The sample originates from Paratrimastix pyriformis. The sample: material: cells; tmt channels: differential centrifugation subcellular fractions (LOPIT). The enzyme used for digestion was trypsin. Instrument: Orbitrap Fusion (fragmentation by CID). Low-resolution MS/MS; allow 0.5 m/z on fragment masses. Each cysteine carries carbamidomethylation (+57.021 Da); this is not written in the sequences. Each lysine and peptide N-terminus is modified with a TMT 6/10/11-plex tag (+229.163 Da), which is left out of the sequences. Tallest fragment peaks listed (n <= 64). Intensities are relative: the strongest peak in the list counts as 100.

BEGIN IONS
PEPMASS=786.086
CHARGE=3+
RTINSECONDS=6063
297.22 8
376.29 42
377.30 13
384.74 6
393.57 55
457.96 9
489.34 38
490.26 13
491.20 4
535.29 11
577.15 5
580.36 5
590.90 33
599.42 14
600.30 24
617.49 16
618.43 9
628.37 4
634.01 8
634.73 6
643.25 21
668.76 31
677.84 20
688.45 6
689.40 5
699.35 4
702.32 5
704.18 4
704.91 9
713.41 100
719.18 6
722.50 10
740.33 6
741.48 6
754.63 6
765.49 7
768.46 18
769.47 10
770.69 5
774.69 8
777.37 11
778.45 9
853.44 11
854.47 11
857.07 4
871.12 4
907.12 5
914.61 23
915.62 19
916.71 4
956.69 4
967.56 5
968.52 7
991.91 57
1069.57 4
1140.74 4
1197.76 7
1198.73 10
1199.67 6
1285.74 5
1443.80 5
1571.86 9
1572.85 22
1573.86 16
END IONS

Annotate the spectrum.
376.29 y1; 489.34 y2; 617.49 y3; 688.45 y4; 393.57 y5^2; 914.61 y6; 457.96 y6^2; 580.36 y9^2; 740.33 b4; 853.44 b5; 643.25 b9^2; 1571.86 b12; 600.30 y3-17; 768.46 y5-17; 968.52 y7-17; 634.01 b9-18^2; 777.37 b12-18^2; 599.42 b8^2 or y3-18; 377.30 y1 isotope; 490.26 y2 isotope; 769.47 y5-17 isotope

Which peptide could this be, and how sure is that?
PSYYINTESSAEPAQLK
Confidence: near certain, 99%

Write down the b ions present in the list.
b4, b5, b9 and b12.

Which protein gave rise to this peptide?
Nodal modulator 3 (PAPYR_3891, A0ABQ8UQM5), residues 619 to 635.